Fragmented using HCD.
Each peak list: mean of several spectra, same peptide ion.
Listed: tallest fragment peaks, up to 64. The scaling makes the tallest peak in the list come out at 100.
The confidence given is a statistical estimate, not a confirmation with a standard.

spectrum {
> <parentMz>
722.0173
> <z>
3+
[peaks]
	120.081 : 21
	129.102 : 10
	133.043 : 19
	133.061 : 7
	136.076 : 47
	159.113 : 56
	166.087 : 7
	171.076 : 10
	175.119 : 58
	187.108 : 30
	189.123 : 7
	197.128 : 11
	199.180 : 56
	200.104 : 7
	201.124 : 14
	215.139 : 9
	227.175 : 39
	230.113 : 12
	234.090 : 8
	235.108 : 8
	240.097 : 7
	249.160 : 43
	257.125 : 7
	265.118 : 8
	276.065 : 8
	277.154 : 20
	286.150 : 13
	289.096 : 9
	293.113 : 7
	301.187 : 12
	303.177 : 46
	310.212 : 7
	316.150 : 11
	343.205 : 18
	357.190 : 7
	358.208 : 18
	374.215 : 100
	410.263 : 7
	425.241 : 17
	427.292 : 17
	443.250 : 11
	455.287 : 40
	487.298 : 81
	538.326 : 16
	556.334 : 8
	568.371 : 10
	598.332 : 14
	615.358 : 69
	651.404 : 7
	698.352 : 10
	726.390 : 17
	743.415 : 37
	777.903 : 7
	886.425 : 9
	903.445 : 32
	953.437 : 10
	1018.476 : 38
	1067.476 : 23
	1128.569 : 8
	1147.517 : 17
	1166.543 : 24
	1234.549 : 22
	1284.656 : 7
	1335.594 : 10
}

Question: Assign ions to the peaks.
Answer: {"y1 +R": 175.119, "y2 +Q": 303.177, "y3 +A": 374.215, "y4 +L": 487.298, "y5 +Q": 615.358, "y6 +Q": 743.415, "y7 +C(cam)": 903.445, "y8 +D": 1018.476, "y9 +E": 1147.517, "y10 +S": 1234.549, "y11 +T": 1335.594, "b2 +IL": 227.175, "b4 +DL": 455.287, "b5 +L": 568.371, "y2-NH3": 286.150, "y3-NH3": 357.190, "y5-NH3": 598.332, "y6-NH3": 726.390, "y7-NH3": 886.425, "b6-H2O": 651.404, "b10-H2O": 1128.569, "a2": 199.180, "a4": 427.292, "int. LT-H2O": 197.128, "int. AQ": 200.104, "int. LT": 215.139, "int. QQ": 257.125, "int. DC(cam)": 276.065, "int. C(cam)Q": 289.096, "int. DLLT": 443.250, "C(cam) immonium": 133.043}

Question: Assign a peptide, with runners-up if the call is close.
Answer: ILDLLTC(cam)TSEDC(cam)QQLAQR
Est. probability: 99%